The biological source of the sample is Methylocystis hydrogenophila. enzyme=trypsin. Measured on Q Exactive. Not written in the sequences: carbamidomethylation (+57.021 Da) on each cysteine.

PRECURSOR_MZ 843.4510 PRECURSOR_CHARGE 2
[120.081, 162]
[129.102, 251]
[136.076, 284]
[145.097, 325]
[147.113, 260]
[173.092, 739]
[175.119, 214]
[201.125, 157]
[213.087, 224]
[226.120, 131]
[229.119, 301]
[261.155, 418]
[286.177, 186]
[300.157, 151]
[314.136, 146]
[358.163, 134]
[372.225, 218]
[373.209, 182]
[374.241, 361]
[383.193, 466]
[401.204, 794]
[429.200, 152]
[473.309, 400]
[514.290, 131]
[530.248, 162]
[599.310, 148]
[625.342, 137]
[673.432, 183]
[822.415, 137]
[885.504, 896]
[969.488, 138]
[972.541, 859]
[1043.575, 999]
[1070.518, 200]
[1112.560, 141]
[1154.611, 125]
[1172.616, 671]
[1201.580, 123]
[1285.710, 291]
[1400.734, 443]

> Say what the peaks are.
- 147.113: y1 +K
- 261.155: y2 +N
- 374.241: y3 +I
- 473.309: y4 +V
- 673.432: y6 +TV
- 885.504: y8 +PD
- 972.541: y9 +S
- 1043.575: y10 +A
- 1172.616: y11 +E
- 1285.710: y12 +L
- 1400.734: y13 +D
- 173.092: b2 +TA
- 286.177: b3 +I
- 401.204: b4 +D
- 514.290: b5 +L
- 129.102: y1-H2O
- 1154.611: y11-H2O
- 383.193: b4-H2O
- 145.097: a2
- 373.209: a4
- 201.125: TV internal
- 213.087: PD internal
- 229.119: ID internal
- 300.157: AID internal
- 314.136: PDT internal
- 358.163: DLE internal
- 429.200: DLEA internal

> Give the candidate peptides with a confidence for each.
1. TAIDLEASPDTVVINK (0.99)